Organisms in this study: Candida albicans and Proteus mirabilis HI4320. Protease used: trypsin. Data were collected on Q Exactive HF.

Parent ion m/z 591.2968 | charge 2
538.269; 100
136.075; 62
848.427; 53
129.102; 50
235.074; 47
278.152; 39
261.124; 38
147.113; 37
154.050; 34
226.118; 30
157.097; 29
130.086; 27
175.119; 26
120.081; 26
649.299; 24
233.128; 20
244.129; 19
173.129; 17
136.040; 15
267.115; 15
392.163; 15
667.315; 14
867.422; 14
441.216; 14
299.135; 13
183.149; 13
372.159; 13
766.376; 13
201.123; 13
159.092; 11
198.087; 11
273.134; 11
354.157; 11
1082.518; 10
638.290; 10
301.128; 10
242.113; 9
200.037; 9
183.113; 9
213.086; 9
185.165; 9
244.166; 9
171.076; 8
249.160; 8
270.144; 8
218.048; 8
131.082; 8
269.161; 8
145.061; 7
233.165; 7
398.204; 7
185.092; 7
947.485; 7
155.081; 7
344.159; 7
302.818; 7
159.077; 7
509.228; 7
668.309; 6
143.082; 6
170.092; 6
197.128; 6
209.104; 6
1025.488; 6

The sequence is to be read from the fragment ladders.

The precursor's neutral mass is 1180.579 Da, given m/z 591.2968 and charge 2+.

y series | from C-terminus | start H2O + H+ (19.018):
y1 147.113: +128.095 = K
y2 278.152: +131.039 = M
y3 441.216: +163.064 = Y
y4 538.269: +97.053 = P
y5 667.315: +129.046 = E
y6 766.376: +99.061 = V
y7 867.422: +101.046 = T
y9 1025.488: +158.066 = perhaps A + S, or G + T (order unknown)
y10 1082.518: +57.030 = G
What is left from the last y ion to MH+: 99.07 = V

Here is the b series, read from the N-terminus and starting from a proton (1.007):
b(n) 157.097: +156.090 = perhaps R, or G + V (order unknown)
b(n) 244.129: +87.032 = S

Across the two ladders, b 244.129 to the complement of y 867.422: 71.04 = A

The peptide VGSATVEPYMK is the match, with a theoretical mass of 1180.580 Da.

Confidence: near certain
Peak annotations:
mz,ion
147.113,y1
278.152,y2
441.216,y3
538.269,y4
667.315,y5
766.376,y6
867.422,y7
1025.488,y9
1082.518,y10
157.097,b2
244.129,b3
130.086,y1-NH3
261.124,y2-NH3
649.299,y5-H2O
226.118,b3-H2O
398.204,b5-H2O
129.102,a2
131.082,internal SA-CO
145.061,internal GS
159.077,internal SA
173.129,internal TV-CO
183.113,internal TV-H2O
201.123,internal TV
392.163,internal PYM
136.075,immonium Y